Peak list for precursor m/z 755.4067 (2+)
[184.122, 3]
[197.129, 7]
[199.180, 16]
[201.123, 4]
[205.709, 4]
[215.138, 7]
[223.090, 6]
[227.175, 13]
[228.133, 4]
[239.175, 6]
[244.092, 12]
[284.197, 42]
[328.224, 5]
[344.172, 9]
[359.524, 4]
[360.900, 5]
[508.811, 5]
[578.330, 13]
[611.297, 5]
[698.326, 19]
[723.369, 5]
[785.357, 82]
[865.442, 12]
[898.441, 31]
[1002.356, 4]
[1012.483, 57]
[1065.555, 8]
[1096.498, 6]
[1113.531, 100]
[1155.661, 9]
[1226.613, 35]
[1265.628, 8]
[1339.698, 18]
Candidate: AVLLTNISSSYWR
Est. probability: 99%
Next best: -
Elemental formula: C69H108N18O20; Theoretical neutral mass: 1508.7987 Da; Mass error: +0.1 ppm; Cleavages seen: 8 of 12; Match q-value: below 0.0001; Organism: Chlorobaculum tepidum; Observed mass: 1508.799 Da
Matched peaks: 197.129 [int LT-H2O] | 199.180 [int LL-CO] | 201.123 [int IS] | 215.138 [int LT] | 227.175 [int LL] | 228.133 [int NI] | 284.197 [b3] | 328.224 [int LLT] | 344.172 [y2-NH3] | 611.297 [y4] | 698.326 [y5] | 785.357 [y6] | 898.441 [y7] | 1012.483 [y8] | 1096.498 [y9-NH3] | 1113.531 [y9] | 1226.613 [y10] | 1339.698 [y11]

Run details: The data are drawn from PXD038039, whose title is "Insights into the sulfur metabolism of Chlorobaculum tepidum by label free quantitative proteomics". The sample was sourced from Chlorobaculum tepidum TLS. The sample: material: whole cell lysate; time: 20 hours post incubation. Proteolytic enzyme: trypsin. The spectra were recorded with HCD fragmentation.